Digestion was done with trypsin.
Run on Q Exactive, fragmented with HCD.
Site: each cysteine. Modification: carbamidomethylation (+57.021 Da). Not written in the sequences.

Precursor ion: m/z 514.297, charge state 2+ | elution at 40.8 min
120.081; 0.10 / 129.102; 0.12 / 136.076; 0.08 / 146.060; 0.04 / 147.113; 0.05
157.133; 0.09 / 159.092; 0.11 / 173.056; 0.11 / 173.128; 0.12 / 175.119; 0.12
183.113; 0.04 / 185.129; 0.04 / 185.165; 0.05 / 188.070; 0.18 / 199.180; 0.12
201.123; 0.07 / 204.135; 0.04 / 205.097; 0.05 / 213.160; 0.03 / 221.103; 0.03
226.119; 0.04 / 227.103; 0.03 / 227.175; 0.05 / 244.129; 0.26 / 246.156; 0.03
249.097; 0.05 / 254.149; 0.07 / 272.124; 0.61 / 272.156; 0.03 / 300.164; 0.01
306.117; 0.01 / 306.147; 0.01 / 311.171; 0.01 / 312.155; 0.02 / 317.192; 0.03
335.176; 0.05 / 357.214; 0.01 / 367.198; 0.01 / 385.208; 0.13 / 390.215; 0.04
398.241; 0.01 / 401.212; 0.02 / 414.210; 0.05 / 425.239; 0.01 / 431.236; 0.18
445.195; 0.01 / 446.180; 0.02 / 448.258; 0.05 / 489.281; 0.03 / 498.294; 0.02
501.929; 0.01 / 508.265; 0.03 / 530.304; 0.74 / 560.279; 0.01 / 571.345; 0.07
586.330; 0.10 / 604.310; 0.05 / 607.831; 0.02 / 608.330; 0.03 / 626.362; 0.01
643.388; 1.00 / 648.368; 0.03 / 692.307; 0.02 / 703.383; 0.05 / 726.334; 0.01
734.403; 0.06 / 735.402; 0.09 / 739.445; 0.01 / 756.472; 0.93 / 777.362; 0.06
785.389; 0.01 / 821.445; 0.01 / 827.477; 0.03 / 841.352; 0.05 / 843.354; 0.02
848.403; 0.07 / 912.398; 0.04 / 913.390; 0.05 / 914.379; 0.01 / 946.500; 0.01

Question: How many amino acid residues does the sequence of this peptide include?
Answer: Length: 10 residues.

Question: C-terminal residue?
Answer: R (arginine).

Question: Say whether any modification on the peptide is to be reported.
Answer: The answer is no.

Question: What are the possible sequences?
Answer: DGVIIVNAAR (99%)

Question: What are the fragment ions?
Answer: {"b2": 173.056, "y1": 175.119, "internal VI-CO": 185.165, "internal II-CO": 199.180, "internal VI": 213.160, "internal II": 227.175, "a3": 244.129, "y2": 246.156, "b3": 272.124, "y3-NH3": 300.164, "y3": 317.192, "a4": 357.214, "b4-H2O": 367.198, "b4": 385.208, "internal IVNA": 398.241, "y4-NH3": 414.210, "y4": 431.236, "b5": 498.294, "y5": 530.304, "y6-NH3": 626.362, "y6": 643.388, "y7-NH3": 739.445, "y7": 756.472}

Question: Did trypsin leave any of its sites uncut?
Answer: Count: 0.